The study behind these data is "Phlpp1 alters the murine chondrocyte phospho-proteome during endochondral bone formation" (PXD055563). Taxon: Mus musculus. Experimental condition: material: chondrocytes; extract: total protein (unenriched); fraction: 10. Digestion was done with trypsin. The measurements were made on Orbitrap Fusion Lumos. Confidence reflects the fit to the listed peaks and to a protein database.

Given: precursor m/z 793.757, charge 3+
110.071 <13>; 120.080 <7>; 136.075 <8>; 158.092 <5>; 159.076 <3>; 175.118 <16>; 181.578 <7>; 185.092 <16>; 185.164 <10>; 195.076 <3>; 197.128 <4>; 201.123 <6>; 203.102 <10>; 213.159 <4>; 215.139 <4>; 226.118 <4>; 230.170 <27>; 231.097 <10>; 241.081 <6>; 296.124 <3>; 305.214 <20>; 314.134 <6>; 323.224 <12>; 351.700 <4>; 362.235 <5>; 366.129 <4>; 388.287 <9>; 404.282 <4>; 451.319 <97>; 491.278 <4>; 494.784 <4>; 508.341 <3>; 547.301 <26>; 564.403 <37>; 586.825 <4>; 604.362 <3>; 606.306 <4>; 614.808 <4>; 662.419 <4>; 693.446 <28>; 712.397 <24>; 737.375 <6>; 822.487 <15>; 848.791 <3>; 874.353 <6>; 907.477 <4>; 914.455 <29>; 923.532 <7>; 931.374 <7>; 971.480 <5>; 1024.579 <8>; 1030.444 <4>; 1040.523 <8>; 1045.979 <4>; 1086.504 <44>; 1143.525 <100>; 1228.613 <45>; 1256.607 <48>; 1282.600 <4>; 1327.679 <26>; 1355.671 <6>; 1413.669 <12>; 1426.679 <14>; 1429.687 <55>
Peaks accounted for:
m/z 185.092: TT-H2O internal
m/z 185.164: a2
m/z 201.123: VT internal
m/z 203.102: TT internal
m/z 213.159: b2
m/z 231.097: TE internal
m/z 305.214: intact tag
m/z 451.319: y1
m/z 564.403: y2
m/z 693.446: y3
m/z 712.397: b6
m/z 822.487: y4
m/z 914.455: b8
m/z 923.532: y5
m/z 971.480: b9
m/z 1024.579: y6
m/z 1086.504: b10
m/z 1143.525: b11
m/z 1228.613: a12
m/z 1256.607: b12
m/z 1327.679: a13
m/z 1355.671: b13
Match: IVDRIDSDGDGLVTTEELK(tmtpro) (confidence 99%)
Formula: C95[13C]7H172N24[15N]2O38; Calculated mass: 2378.2501 Da; Explained intensity: 64%; Cleavages seen: 13 of 18; Taxon: Mus musculus; Neutral mass: 2378.249 Da; Order not fixed by the main ion series: I1-V2, D3-D6, S7-D8